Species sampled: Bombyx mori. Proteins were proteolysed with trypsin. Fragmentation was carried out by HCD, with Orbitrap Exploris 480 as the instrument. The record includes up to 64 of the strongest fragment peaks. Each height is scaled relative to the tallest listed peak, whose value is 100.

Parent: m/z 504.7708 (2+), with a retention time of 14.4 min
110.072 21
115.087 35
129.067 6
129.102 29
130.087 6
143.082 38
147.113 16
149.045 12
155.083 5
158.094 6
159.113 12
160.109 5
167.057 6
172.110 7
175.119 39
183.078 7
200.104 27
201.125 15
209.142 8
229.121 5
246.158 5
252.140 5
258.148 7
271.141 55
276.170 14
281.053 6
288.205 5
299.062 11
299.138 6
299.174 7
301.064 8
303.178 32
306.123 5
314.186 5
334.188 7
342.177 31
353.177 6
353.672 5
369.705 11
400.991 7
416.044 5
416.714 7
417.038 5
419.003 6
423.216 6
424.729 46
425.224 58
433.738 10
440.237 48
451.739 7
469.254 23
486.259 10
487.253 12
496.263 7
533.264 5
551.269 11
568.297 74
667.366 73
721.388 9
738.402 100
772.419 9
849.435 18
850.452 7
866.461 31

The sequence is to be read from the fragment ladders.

The precursor at m/z 504.7708, charge 2+, has a neutral mass of 1007.527 Da.

Series: y; read from: C-terminus; start: water plus a proton (19.018):
y1 175.119: +156.101 = R
y2 246.158: +71.039 = A
y3 303.178: +57.020 = G
y4 440.237: +137.059 = H
y5 568.297: +128.060 = Q
y6 667.366: +99.069 = V
y7 738.402: +71.036 = A
y8 866.461: +128.059 = Q
Spacing between the final y ion and MH+: 142.07 = perhaps A + A

b ions read from the N-terminal end; the starting point is a proton (1.007):
b2 143.082: +142.075 = perhaps A + A
b3 271.141: +128.059 = Q
b4 342.177: +71.036 = A

So far the sequence reads <142.075>QAVQHGAR, with masses in place of the unread parts.

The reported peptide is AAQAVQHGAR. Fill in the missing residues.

AA accounts for the 142.075 gap (calc. 142.074).
The whole peptide comes to 1007.526 Da, against 1007.527 measured.

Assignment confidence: 0.99
Fragment assignments: 110.072: immonium H, 115.087: a2+, 129.067: int. GA, 143.082: b2+, 158.094: y1-NH3+, 172.110: int. AQ-CO, 175.119: y1+, 200.104: int. AQ, 246.158: y2+, 271.141: b3+, 299.174: int. QAV, 303.178: y3+, 314.186: a4+, 334.188: y6++, 342.177: b4+, 369.705: y7++, 423.216: y4-NH3+, 425.224: y8-NH3++, 433.738: y8++, 440.237: y4+, 469.254: y9++, 496.263: p-NH3++, 551.269: y5-NH3+, 568.297: y5+, 667.366: y6+, 738.402: y7+, 849.435: y8-NH3+, 866.461: y8+